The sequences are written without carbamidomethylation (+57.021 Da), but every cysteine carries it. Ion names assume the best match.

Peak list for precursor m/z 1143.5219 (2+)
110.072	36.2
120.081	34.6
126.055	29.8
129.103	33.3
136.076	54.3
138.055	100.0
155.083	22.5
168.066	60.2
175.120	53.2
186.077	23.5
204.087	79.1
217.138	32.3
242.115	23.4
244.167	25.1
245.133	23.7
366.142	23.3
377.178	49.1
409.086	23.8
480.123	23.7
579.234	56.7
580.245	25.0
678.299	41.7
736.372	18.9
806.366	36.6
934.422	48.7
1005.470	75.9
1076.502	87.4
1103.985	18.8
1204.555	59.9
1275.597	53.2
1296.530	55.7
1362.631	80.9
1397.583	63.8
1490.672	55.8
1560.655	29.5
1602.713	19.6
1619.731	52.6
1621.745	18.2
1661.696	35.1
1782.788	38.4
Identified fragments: [(175.120, "y1 +R"), (377.178, "y3 +S(+27.99)S"), (579.234, "y5 +SD"), (678.299, "y6 +V"), (806.366, "y7 +Q"), (934.422, "y8 +Q"), (1005.470, "y9 +A"), (1076.502, "y10 +A"), (1204.555, "y11 +Q"), (1275.597, "y12 +A"), (1362.631, "y13 +S"), (1490.672, "y14 +Q"), (1619.731, "y15 +E"), (1782.788, "y16 +Y"), (245.133, "b2 +ML"), (1602.713, "y15-NH3"), (217.138, "a2"), (136.076, "immonium Y")]
Likeliest peptide: MLSTAYEQSAQAAQQVSDS(+27.99)SR (0.45); alternatively MLSTAYEQSAQAAQQVSDSS(+27.99)R (0.45)
Positional isomers that this scan does not fully resolve.
From protein: Laminin subunit beta-3 (LAMB3, Q13751); Location: 717-737; Protein's organism: Homo sapiens; Observed mass: 2285.029 Da

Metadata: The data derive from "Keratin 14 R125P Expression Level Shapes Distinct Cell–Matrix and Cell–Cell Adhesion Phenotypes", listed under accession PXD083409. Taxon: Homo sapiens. Cells grown 72 h, crosslinked with DTBP, lysed in RIPA, cell bodies washed off, adhesion complexes scraped, acetone-precipitated, in-gel trypsin digested; nanoLC-MS/MS (UltiMate 3000, Q Exactive HF, 60 min gradient), Mascot/Scaffold spectral counting. The sample: material: integrin adhesion complexes from keratinocytes; time: 72 h culture; extract: DTBP-crosslinked integrin adhesion complex isolation, in-gel trypsin digestion. Proteolytic enzyme: trypsin. Spectra from Q Exactive HF.